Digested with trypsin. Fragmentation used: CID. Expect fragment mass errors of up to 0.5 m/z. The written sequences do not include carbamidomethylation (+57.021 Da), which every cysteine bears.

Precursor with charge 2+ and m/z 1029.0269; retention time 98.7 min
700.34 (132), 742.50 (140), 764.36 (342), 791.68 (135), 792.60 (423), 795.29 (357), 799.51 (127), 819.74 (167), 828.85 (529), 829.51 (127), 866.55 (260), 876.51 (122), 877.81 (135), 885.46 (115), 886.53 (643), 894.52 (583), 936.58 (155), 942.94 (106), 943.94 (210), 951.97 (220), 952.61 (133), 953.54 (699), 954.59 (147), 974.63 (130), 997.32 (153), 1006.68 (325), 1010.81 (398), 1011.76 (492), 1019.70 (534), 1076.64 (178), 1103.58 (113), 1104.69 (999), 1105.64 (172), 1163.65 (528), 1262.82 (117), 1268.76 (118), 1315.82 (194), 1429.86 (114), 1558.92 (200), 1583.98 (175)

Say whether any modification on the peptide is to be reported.
Yes. To be listed: a heavy SILAC label on R7 and a heavy SILAC label on K19.

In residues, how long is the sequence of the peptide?
The peptide has 19 residues.

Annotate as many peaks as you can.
[(1104.69, "b10"), (953.54, "y9"), (886.53, "y16^2"), (894.52, "b8"), (1019.70, "precursor-H2O^2"), (828.85, "y15^2"), (1163.65, "y11"), (764.36, "y14^2"), (866.55, "a8"), (943.94, "y17^2"), (1558.92, "b15"), (1315.82, "b12"), (1076.64, "a10"), (1105.64, "b10 13C"), (936.58, "y9-NH3"), (954.59, "y9 13C"), (742.50, "y7"), (974.63, "b9-NH3"), (876.51, "b8-H2O"), (1262.82, "y12"), (1429.86, "b14")]

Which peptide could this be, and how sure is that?
GLDDEVR(+10)VPLPNGGEMNVK(+8) (confidence 0.99)

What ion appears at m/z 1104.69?
m/z 1104.69 is due to b10, that is, the first 10 residues (GLDDEVRVPL), charge 1+.

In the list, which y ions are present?
y7, y9, y11, y12, y14, y15, y16 and y17.

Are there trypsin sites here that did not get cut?
The peptide contains none.